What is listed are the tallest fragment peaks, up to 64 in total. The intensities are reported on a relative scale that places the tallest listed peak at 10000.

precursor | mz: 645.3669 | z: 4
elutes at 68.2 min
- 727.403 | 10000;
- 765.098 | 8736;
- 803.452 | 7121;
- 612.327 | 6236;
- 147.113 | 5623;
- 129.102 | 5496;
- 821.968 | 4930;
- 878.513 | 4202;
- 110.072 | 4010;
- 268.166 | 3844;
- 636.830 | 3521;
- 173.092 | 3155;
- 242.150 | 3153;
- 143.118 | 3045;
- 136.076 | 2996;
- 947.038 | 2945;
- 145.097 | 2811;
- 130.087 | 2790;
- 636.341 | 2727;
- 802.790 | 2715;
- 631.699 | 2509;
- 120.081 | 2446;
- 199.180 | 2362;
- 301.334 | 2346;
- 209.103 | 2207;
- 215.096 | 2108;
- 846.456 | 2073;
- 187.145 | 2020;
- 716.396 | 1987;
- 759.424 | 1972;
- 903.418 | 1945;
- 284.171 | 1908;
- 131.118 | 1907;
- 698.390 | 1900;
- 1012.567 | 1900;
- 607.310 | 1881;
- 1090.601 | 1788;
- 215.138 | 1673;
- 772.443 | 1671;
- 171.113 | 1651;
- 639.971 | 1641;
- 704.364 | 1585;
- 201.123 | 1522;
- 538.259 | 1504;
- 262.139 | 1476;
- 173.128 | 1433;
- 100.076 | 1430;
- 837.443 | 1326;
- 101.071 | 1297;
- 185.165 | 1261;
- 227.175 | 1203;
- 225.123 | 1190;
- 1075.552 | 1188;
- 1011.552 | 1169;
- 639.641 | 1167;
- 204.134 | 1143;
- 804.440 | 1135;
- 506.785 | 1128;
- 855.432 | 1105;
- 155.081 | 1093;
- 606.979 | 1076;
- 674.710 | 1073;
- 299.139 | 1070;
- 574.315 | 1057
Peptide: ATLLSAEHIVIATGGRPRYPTQVK
Match probability: 0.90
Modifications: none; Calculated monoisotopic mass: 2577.4391 Da; Mass error: -0.2 ppm; Bonds covered: 10 of 23; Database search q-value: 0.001; Protein match: Thioredoxin reductase 2, mitochondrial (Txnrd2, Q9JLT4); Taxon: Mus musculus
Peak annotations: 101.07 imm Q | 110.07 imm H | 129.10 y1-H2O | 130.09 y1-NH3 | 136.08 imm Y | 145.10 a2 | 147.11 y1 | 155.08 b2-H2O | 173.09 b2 | 173.13 internal-LS-CO | 187.15 internal-TL-CO | 199.18 internal-LL-CO | 201.12 internal-LS | 215.14 internal-TL | 227.18 internal-LL | 268.17 b3-H2O | 631.70 y17+++ | 674.71 y18+++ | 698.39 y19+++ | 727.40 y20+++ | 765.10 y21+++ | 772.44 y14++ | 802.79 y22+++ | 821.97 y15++ | 878.51 y16++ | 947.04 y17++ | 1011.55 y18++ | 1090.60 y20++

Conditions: The sample was taken from Mus musculus. Sample details: strain: C57BL/10J; extract: SDS lysate, MED FASP LysC and trypsin digest. Proteins were cut into peptides with trypsin. Instrument: Q Exactive HF, HCD.